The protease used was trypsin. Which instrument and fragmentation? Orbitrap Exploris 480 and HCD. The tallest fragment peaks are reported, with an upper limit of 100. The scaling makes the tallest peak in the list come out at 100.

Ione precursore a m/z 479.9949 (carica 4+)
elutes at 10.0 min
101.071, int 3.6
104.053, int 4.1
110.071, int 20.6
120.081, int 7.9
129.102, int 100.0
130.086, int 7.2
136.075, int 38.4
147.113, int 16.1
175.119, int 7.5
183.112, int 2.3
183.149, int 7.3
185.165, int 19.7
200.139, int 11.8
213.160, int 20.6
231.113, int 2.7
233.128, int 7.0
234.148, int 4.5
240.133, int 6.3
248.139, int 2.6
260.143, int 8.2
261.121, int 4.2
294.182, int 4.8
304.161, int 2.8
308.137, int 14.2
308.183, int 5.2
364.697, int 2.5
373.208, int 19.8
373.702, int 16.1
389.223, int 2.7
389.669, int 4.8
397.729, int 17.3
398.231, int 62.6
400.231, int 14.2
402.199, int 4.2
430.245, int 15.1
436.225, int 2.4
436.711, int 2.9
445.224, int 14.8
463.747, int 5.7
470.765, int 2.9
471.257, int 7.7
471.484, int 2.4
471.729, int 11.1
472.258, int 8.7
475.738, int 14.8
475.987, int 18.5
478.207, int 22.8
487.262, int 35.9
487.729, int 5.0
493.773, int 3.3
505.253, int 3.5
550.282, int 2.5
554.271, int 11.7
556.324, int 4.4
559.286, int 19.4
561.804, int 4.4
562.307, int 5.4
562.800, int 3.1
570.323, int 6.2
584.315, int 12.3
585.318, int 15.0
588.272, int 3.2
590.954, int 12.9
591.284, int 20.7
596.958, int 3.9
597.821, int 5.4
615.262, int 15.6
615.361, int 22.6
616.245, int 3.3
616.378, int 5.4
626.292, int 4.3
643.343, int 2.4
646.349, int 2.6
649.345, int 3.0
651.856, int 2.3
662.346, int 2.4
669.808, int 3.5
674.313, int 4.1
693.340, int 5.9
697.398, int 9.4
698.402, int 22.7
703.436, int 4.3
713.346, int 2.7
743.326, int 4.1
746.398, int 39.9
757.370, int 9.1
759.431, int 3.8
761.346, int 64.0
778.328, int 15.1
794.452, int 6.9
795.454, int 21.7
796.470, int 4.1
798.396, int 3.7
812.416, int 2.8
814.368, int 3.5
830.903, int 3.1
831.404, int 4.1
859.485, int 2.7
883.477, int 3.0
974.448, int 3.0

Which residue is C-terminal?
R (arginine).

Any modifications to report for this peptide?
Modified: yes (propionamide on C13).

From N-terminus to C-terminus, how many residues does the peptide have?
Number of residues: 15.

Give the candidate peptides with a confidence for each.
KQFQGRPTPVYHC[+71.0371]ER
Conf.: strong

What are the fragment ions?
136.075 = immonium Y, 478.207 = y3, 110.071 = immonium H, 373.208 = b6++, 475.987 = prec-NH3++++ isotope, 615.262 = y4, 778.328 = y5, 475.738 = prec-NH3++++, 308.137 = y4++, 554.271 = y13+++, 757.370 = y12++, 472.258 = b8++, 120.081 = b2-H2O++, 175.119 = y1, 240.133 = b2-NH3, 570.323 = b10++, 693.340 = y11++, 463.747 = b8-NH3++, 562.307 = b10-NH3++ isotope, 487.729 = y7++, 389.669 = y5++, 561.804 = b10-NH3++, 831.404 = y13++ isotope, 596.958 = y14+++, 798.396 = b13-H2O++, 101.071 = immonium Q, 505.253 = y12+++, 830.903 = y13++, 974.448 = y7, 304.161 = y2, 364.697 = b6-NH3++, 643.343 = b11-NH3++, 651.856 = b11++

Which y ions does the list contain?
y1, y2, y3, y4, y5, y7, y11, y12, y13 and y14.